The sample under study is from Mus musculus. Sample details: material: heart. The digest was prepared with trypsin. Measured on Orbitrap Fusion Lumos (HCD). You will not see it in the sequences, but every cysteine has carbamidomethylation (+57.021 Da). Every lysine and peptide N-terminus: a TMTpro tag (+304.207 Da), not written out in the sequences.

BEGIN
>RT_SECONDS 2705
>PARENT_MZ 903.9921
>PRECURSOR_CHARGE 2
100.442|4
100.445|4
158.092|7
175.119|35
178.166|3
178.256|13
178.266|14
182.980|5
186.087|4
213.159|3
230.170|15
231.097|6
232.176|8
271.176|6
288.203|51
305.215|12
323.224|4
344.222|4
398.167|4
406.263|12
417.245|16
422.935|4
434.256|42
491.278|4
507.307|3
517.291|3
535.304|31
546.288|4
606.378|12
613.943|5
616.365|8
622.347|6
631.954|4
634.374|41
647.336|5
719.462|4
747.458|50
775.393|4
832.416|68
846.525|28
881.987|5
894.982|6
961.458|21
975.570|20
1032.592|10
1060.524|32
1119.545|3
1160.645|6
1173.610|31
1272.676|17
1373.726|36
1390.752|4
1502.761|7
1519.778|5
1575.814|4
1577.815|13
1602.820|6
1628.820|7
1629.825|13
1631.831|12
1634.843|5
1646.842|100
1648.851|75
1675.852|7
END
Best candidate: ETVIVEGQTEEIR
Match confidence: 0.99
Error: +0.1 ppm
Share of listed intensity explained: 64%
Bond coverage: 12 of 12
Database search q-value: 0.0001
Protein: Neurofilament heavy polypeptide (Nefh, P19246)
Position in protein: 451-463
Observed mass: 1805.970 Da
Stretches of unproven order: none
Ion assignments:
* 158.092 = y1-NH3
* 175.119 = y1
* 186.087 = internal-GQ
* 213.159 = internal-VI
* 231.097 = internal-TE
* 271.176 = y2-NH3
* 288.203 = y2
* 305.215 = cleaved tag
* 406.263 = a1
* 417.245 = y3
* 434.256 = b1
* 507.307 = a2
* 517.291 = b2-H2O
* 535.304 = b2
* 546.288 = y4
* 606.378 = a3
* 616.365 = b3-H2O
* 634.374 = b3
* 647.336 = y5
* 719.462 = a4
* 747.458 = b4
* 775.393 = y6
* 832.416 = y7
* 846.525 = b5
* 894.982 = precursor-H2O^2
* 961.458 = y8
* 975.570 = b6
* 1032.592 = b7
* 1060.524 = y9
* 1160.645 = b8
* 1173.610 = y10
* 1272.676 = y11
* 1373.726 = y12
* 1502.761 = b11-NH3
* 1519.778 = b11